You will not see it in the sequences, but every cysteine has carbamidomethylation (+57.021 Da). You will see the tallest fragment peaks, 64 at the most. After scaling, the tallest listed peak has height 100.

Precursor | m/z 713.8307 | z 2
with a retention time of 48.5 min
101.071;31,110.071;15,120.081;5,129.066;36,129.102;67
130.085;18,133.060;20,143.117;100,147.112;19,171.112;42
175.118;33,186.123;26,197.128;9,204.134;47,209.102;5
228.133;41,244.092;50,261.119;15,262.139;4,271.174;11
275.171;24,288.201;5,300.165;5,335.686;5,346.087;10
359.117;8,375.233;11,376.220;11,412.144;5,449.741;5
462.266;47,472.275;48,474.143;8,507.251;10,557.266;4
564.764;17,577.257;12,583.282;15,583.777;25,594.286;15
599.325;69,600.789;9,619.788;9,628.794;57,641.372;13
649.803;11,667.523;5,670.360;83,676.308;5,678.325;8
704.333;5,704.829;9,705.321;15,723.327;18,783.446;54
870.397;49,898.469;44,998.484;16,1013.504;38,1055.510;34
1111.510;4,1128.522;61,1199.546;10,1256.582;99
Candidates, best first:
1) GADQGKFEW(+31.99)TAGK | 90%
PTMs: dioxidation on W9
Mass error: -3.9 ppm
Share of listed intensity explained: 35%
Bond coverage: 11 of 12
Precursor neutral mass: 1425.647 Da
Order not fixed by the main ion series: G1-A2
Fragment ions:
y1: 147.11
y2: 204.13
y3: 275.17
y4: 376.22
y5: 594.29
y6: 723.33
y7: 870.40
y8: 998.48
y9: 1055.51
y11^2: 649.80
b2: 129.07
b3: 244.09
b6: 557.27
b7: 704.33
y1-H2O: 129.10
y1-NH3: 130.09
y2-H2O: 186.12
y5-NH3: 577.26
y10-H2O^2: 583.28
y10-NH3^2: 583.78
b5-NH3: 412.14
a2: 101.07
parent-H2O^2: 704.83
parent-NH3^2: 705.32
immonium F: 120.08

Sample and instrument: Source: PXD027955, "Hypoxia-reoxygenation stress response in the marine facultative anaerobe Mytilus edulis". The sample material stems from Mytilus edulis. The sample: material: digestive gland mitochondria; extract: phosphoprotein enrichment; treatment: normoxic control. Digestion protease: trypsin. MS/MS acquired on Q Exactive.